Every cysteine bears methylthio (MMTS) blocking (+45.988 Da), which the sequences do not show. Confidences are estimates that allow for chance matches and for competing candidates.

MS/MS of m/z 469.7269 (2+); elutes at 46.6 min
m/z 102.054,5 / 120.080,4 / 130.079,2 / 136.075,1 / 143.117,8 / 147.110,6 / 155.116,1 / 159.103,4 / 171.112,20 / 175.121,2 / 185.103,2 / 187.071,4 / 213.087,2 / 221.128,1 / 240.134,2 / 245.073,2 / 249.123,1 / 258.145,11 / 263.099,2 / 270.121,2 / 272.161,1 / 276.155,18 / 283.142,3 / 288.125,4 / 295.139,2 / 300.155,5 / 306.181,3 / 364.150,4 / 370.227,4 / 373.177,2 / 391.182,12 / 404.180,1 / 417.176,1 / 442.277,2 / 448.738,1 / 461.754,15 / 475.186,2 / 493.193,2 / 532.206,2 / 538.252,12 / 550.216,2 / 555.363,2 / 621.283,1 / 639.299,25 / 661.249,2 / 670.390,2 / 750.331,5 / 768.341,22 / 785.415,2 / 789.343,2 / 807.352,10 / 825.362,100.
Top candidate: LGETFDEK (0.99)
PTMs: none
Chemical formula: C41H63N9O16
Theoretical neutral mass: 937.4393 Da
Precursor mass error: -0.0 ppm
Share of listed intensity explained: 77%
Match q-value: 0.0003
Protein's organism: Heligmosomoides polygyrus
Neutral mass: 937.439 Da
Order not fixed by the main ion series: E7-K8
Peaks accounted for:
imm E	102.054
imm F	120.080
a2	143.117
b2	171.112
GE internal	187.071
TF-CO internal	221.128
TF internal	249.123
y2-H2O	258.145
a3	272.161
y2	276.155
b3	300.155
TFD internal	364.150
y3	391.182
y7-H2O²⁺	404.180
ETFD internal	493.193
y4	538.252
y5-H2O	621.283
y5	639.299
y6-H2O	750.331
y6	768.341
y7-H2O	807.352
y7	825.362

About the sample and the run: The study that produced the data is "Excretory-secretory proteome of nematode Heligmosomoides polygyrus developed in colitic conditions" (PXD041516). The sample was taken from Heligmosomoides polygyrus bakeri. The sample: material: excretory-secretory products; time: L4 stage (6 days post infection). Digestion enzyme: trypsin. Tandem mass spectra were obtained on LTQ Orbitrap Elite.